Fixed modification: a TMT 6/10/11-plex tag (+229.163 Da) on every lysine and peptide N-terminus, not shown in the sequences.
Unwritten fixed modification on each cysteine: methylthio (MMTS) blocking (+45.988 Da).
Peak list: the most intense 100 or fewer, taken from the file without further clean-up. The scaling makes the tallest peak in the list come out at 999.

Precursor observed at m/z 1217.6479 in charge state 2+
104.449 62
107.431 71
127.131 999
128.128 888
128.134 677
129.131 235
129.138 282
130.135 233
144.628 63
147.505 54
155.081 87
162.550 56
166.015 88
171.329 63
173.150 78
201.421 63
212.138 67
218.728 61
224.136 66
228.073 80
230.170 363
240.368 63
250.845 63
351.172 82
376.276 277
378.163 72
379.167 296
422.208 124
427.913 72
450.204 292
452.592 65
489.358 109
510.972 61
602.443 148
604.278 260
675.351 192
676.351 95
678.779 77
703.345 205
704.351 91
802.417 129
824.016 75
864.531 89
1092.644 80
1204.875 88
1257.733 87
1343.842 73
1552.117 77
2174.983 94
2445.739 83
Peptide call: CAPGVVGPAEADIDFDIIK - 99%
Molecular formula: C103[13C]8H178N22[15N]2O32S2 | Calculated monoisotopic mass: 2433.2689 Da | Bond coverage: 10 of 18 | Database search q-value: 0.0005 | Source protein: Filamin C (FLNC, A0A5F9DNN5) | Measured neutral mass: 2433.281 Da
Assigned peaks: 127.131 reporter, 128.128 reporter, 128.134 reporter, 129.131 reporter, 129.138 reporter, 130.135 reporter, 155.081 PG internal, 230.170 intact tag, 351.172 a1, 376.276 y1, 379.167 b1, 422.208 a2, 450.204 b2, 489.358 y2, 602.443 y3, 604.278 b4, 675.351 a5, 676.351 a5 13C, 703.345 b5, 704.351 b5 13C, 802.417 b6, 864.531 y5, 1092.644 y7

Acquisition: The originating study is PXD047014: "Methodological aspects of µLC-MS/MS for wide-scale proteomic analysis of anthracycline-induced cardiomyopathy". Source species: Oryctolagus cuniculus. Sample details: strain: New Zealand White; material: left ventricular myocardium; tmt channels: daunorubicin-treated and saline control, 3 animals each. The enzyme used for digestion was trypsin. Instrument used: Q Exactive. Fragmentation used: HCD.